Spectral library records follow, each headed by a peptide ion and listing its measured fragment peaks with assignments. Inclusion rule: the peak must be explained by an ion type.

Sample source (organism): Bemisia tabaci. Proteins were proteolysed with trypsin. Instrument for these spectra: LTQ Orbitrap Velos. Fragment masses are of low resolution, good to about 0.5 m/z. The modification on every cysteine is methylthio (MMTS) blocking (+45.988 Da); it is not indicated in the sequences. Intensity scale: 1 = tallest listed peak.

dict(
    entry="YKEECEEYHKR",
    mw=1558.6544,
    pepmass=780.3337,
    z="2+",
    peaks={
    1268.3: (1.00, "y9"),
    634.8: (0.81, "y9 2+"),
    771.5: (0.76, "p-H2O 2+"),
    1010.3: (0.68, "y7"),
    699.0: (0.63, "b5 or y10 2+"),
    1139.4: (0.61, "y8"),
    1269.3: (0.61, "y9 iso1"),
    603.4: (0.48, "y4"),
    732.4: (0.43, "y5"),
    1385.4: (0.40, "b10"),
    625.9: (0.40, "y9-H2O 2+"),
    1011.3: (0.35, "y7 iso1"),
    861.5: (0.29, "y6"),
    1140.4: (0.27, "y8 iso1"),
    1386.4: (0.23, "b10 iso1"),
    440.4: (0.20, "y3"),
    957.2: (0.20, "b7"),
    1257.3: (0.18, "b9"),
    1121.3: (0.18, "y8-H2O"),
    1250.3: (0.14, "y9-H2O"),
    292.3: (0.14, "b2"),
    1120.2: (0.11, "b8"),
    828.2: (0.11, "b6"),
    550.2: (0.10, "b4"),
    604.4: (0.10, "y4 iso1"),
    1251.3: (0.10, "y9-H2O iso1"),
    733.4: (0.09, "y5 iso1"),
    862.4: (0.09, "y6 iso1"),
    1258.3: (0.09, "b9 iso1"),
    958.3: (0.08, "b7 iso1"),
    681.3: (0.07, "b5-H2O"),
    810.2: (0.06, "b6-H2O"),
    939.2: (0.06, "b7-H2O"),
    829.3: (0.06, "b6 iso1"),
    441.5: (0.04, "y3 iso1"),
    551.3: (0.04, "b4 iso1")
}
)
Probability: 0.99

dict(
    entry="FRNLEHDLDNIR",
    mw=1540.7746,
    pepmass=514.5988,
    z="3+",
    peaks={
    457.0: (1.00, "b7 2+"),
    745.3: (0.51, "y6"),
    660.3: (0.45, "b5"),
    630.3: (0.44, "y5"),
    442.0: (0.41, "y7 2+"),
    399.6: (0.37, "b6 2+"),
    570.9: (0.22, "b9 2+"),
    661.3: (0.16, "b5 iso1"),
    508.7: (0.14, "p-H2O 3+"),
    746.3: (0.13, "y6 iso1"),
    627.8: (0.12, "b10 2+"),
    631.3: (0.11, "y5 iso1"),
    503.3: (0.08, "a4"),
    531.3: (0.07, "b4"),
    500.2: (0.06, "y4-NH3"),
    882.4: (0.03, "y7"),
    175.1: (0.03, "y1"),
    883.5: (0.02, "y7 iso1")
}
)
Probability: 0.99

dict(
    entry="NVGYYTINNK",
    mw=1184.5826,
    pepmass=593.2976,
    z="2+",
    peaks={
    972.4: (1.00, "y8"),
    752.4: (0.37, "y6"),
    973.3: (0.28, "y8 iso1"),
    584.1: (0.23, "p-H2O 2+"),
    214.1: (0.14, "b2"),
    186.1: (0.12, "a2"),
    915.4: (0.10, "y7"),
    434.4: (0.09, "b4"),
    753.4: (0.07, "y6 iso1"),
    488.3: (0.05, "y4"),
    271.3: (0.05, "b3"),
    811.4: (0.04, "b7"),
    580.2: (0.03, "b5-NH3"),
    794.3: (0.03, "b7-NH3"),
    572.3: (0.03, "y5-NH3"),
    916.4: (0.03, "y7 iso1"),
    793.3: (0.02, "b7-H2O"),
    698.3: (0.02, "b6"),
    569.3: (0.02, "a5")
}
)
Probability: 0.99

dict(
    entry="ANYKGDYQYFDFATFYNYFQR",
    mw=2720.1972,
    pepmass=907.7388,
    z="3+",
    peaks={
    890.4: (1.00, "y6"),
    727.3: (0.37, "y5"),
    1037.3: (0.37, "y7 or y15 2+"),
    843.0: (0.28, "b14 2+"),
    1138.4: (0.26, "y8"),
    1274.2: (0.23, "b20 2+"),
    997.9: (0.22, "b16 2+"),
    792.5: (0.20, "b13 2+"),
    1127.5: (0.20, "b18-H2O 2+"),
    613.3: (0.17, "y4"),
    834.1: (0.15, "b14-H2O 2+"),
    1139.5: (0.14, "y8 iso1"),
    1209.6: (0.13, "y9"),
    1046.1: (0.11, "b17-H2O 2+"),
    1103.4: (0.11, "b9"),
    1265.1: (0.11, "b20-H2O 2+"),
    940.3: (0.11, "b8"),
    728.3: (0.10, "y5 iso1"),
    783.5: (0.07, "b13-H2O 2+")
}
)
Probability: 0.99

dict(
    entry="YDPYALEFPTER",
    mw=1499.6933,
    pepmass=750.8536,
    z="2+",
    peaks={
    611.9: (1.00, "y10 2+"),
    649.3: (0.29, "y5"),
    891.4: (0.25, "y7"),
    778.3: (0.24, "y6"),
    852.2: (0.24, "b7"),
    723.3: (0.19, "b6"),
    502.3: (0.18, "y4"),
    610.2: (0.17, "b5"),
    999.3: (0.17, "b8"),
    962.4: (0.12, "y8"),
    892.4: (0.09, "y7 iso1"),
    1000.4: (0.06, "b8 iso1"),
    853.2: (0.06, "b7 iso1"),
    779.3: (0.05, "y6 iso1"),
    1222.4: (0.05, "y10"),
    944.5: (0.03, "y8-H2O"),
    539.2: (0.03, "b4"),
    650.3: (0.03, "y5 iso1"),
    724.2: (0.03, "b6 iso1"),
    963.3: (0.02, "y8 iso1"),
    1223.5: (0.02, "y10 iso1"),
    503.3: (0.02, "y4 iso1")
}
)
Probability: 0.99

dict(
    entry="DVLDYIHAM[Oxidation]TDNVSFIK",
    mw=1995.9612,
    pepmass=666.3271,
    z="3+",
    peaks={
    892.1: (1.00, "y15 2+"),
    835.5: (0.27, "y14 2+"),
    595.0: (0.09, "y15 3+"),
    778.1: (0.06, "y13 2+"),
    696.4: (0.05, "y12 2+"),
    882.8: (0.02, "y15-H2O 2+"),
    215.1: (0.02, "b2")
}
)
Probability: 0.99